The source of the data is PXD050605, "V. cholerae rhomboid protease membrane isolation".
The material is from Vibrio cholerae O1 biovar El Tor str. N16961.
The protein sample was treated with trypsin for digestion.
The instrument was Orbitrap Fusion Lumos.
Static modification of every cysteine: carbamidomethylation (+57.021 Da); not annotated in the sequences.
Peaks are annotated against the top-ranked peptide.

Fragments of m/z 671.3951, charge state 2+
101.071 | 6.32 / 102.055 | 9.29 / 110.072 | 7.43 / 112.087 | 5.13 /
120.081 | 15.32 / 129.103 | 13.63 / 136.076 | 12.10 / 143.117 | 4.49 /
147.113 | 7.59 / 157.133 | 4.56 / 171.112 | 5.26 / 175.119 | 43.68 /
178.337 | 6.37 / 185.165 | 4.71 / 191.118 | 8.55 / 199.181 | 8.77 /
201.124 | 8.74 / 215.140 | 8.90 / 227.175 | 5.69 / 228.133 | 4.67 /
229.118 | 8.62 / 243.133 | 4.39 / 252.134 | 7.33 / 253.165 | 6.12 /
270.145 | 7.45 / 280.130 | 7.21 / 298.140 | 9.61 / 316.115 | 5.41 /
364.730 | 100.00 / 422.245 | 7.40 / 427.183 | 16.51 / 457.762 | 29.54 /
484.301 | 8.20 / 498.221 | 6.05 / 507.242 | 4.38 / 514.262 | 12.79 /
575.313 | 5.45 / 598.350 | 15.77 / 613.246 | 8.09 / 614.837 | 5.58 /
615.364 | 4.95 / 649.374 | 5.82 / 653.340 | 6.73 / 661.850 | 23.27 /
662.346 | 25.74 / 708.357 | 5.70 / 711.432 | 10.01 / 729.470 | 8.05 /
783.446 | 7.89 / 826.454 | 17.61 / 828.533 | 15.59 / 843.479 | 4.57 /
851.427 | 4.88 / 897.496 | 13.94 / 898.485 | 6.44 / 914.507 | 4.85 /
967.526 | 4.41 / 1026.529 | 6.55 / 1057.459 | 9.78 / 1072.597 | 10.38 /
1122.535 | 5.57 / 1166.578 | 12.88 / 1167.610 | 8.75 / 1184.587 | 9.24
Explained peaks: 175.119: y1 +R; 729.470: y7; 828.533: y8 +V; 1072.597: y10 +ED; 514.262: b4; 783.446: b7 +VGL; 253.165: b2-17; 102.055: imm. E; 112.087: imm. R-17
Assignment: LREDVGLLATVR
Estimated probability: 90%
Chemical formula: C58H104N18O18 | Mass error: -1.5 ppm | Backbone bonds with an ion: 5 of 11 | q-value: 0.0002 | Species: Vibrio cholerae | Neutral mass: 1340.776 Da | Stretches of unproven order: L1-R2, E3-D4, G6-L7, L8-V11